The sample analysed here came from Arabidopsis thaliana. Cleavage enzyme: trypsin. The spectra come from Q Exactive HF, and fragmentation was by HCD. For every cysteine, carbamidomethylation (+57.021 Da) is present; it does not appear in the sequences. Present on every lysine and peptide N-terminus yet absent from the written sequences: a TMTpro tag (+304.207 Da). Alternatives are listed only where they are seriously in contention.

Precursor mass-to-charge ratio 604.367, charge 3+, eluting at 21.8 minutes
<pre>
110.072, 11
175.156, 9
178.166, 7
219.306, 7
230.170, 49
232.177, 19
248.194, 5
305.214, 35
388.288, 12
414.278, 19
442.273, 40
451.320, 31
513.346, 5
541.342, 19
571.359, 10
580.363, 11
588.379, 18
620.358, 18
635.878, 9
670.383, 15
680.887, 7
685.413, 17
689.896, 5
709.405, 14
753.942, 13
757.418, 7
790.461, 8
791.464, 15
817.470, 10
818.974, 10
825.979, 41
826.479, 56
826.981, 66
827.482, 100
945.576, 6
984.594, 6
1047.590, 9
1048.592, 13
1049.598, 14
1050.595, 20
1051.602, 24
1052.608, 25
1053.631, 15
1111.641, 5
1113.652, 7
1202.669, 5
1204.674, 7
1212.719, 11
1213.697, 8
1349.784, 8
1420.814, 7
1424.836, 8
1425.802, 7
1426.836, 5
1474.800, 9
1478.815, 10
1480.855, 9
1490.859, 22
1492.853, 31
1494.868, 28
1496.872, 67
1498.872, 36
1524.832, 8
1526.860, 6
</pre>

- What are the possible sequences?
  #1 HVEKEEK (prob. 99%)

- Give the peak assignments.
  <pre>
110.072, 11 Imm-H
175.156, 9 unknown
178.166, 7 unknown
219.306, 7 unknown
230.170, 49 unknown
232.177, 19 unknown
248.194, 5 unknown
305.214, 35 tag ion
388.288, 12 unknown
414.278, 19 a(1)
442.273, 40 b(1)
451.320, 31 y(1)
513.346, 5 a(2)
541.342, 19 b(2)
571.359, 10 y(4)(2+)
580.363, 11 y(2)
588.379, 18 unknown
620.358, 18 unknown
635.878, 9 y(5)(2+)
670.383, 15 b(3)
680.887, 7 b(6)(2+)
685.413, 17 y(6)(2+)
689.896, 5 unknown
709.405, 14 y(3)
753.942, 13 unknown
757.418, 7 unknown
790.461, 8 unknown
791.464, 15 unknown
817.470, 10 unknown
818.974, 10 unknown
825.979, 41 unknown
826.479, 56 unknown
826.981, 66 unknown
827.482, 100 unknown
945.576, 6 unknown
984.594, 6 unknown
1047.590, 9 unknown
1048.592, 13 unknown
1049.598, 14 unknown
1050.595, 20 unknown
1051.602, 24 unknown
1052.608, 25 unknown
1053.631, 15 unknown
1111.641, 5 unknown
1113.652, 7 unknown
1202.669, 5 unknown
1204.674, 7 unknown
1212.719, 11 unknown
1213.697, 8 unknown
1349.784, 8 unknown
1420.814, 7 unknown
1424.836, 8 unknown
1425.802, 7 unknown
1426.836, 5 unknown
1474.800, 9 unknown
1478.815, 10 unknown
1480.855, 9 unknown
1490.859, 22 unknown
1492.853, 31 unknown
1494.868, 28 unknown
1496.872, 67 unknown
1498.872, 36 unknown
1524.832, 8 unknown
1526.860, 6 unknown
</pre>

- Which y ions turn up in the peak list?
  y1, y2, y3, y4, y5 and y6.